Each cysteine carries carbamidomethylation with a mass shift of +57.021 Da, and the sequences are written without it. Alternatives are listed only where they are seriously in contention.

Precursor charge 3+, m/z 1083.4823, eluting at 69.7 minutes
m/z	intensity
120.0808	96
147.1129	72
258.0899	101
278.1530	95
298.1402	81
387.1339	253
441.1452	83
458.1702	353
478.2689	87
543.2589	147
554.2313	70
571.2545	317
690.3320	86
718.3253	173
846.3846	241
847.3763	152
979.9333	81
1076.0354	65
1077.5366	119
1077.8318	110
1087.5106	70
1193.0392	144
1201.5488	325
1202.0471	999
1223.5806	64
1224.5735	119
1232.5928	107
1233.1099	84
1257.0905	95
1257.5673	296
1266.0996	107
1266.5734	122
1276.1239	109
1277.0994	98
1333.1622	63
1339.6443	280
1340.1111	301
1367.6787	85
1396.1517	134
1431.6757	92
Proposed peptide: CPEALFQPSFLGMESCGIHETTYN[Deamidated]SIMK (likely)
Measured neutral mass: 3247.425 Da
Peak assignments: 120.0808 -> imm. F | 147.1129 -> y1 | 258.0899 -> b2 | 278.1530 -> y2 | 298.1402 -> internal-PEA | 387.1339 -> b3 | 458.1702 -> b4 | 478.2689 -> y4 | 543.2589 -> a5 | 571.2545 -> b5 | 690.3320 -> a6 | 718.3253 -> b6 | 846.3846 -> b7 | 979.9333 -> y17++ | 1087.5106 -> y9 | 1193.0392 -> y21-H2O++ | 1202.0471 -> y21++ | 1224.5735 -> y10 | 1257.5673 -> y22-NH3++ | 1396.1517 -> y24++ | 1431.6757 -> y25++

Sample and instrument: Origin (species): Scophthalmus maximus. Conditions of this sample: material: liver lipid droplets; time: 48 hours post-injection; treatment: PBS injection (control). Digestion was done with trypsin. How were the spectra acquired? On Q Exactive HF, using HCD.